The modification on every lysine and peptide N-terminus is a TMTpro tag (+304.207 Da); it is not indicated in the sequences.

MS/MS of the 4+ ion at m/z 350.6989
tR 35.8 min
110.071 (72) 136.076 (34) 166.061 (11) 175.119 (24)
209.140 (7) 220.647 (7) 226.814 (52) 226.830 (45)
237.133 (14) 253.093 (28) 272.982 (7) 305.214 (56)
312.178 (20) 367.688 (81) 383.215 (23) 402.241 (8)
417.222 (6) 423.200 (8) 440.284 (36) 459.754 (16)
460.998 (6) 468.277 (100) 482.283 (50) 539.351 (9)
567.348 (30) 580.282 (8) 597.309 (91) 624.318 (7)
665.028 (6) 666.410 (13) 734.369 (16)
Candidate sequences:
- YVVHN(+0.98)VAHR (confidence 0.99)
PTMs: deamidation on N5
Formula: C57[13C]7H99N17[15N]2O16
Explained intensity: 84%
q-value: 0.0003
Observed mass: 1398.766 Da
Peaks accounted for: 468.277 (b1), 597.309 (y5), 367.688 (y6²⁺), 110.071 (imm(H)), 305.214 (intact tag), 482.283 (y4), 440.284 (a1), 136.076 (imm(Y)), 567.348 (b2), 253.093 (internal HN(+0.98)), 175.119 (y1), 383.215 (y3), 312.178 (y2), 734.369 (y6), 459.754 (b5²⁺), 237.133 (internal VH), 666.410 (b3), 539.351 (a2), 423.200 (internal HN(+0.98)VA), 402.241 (b4²⁺), 580.282 (y5-NH3), 209.140 (internal VH-CO), 417.222 (y7²⁺)

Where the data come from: The proteins were cleaved with trypsin. The instrument in this experiment was Orbitrap Fusion Lumos.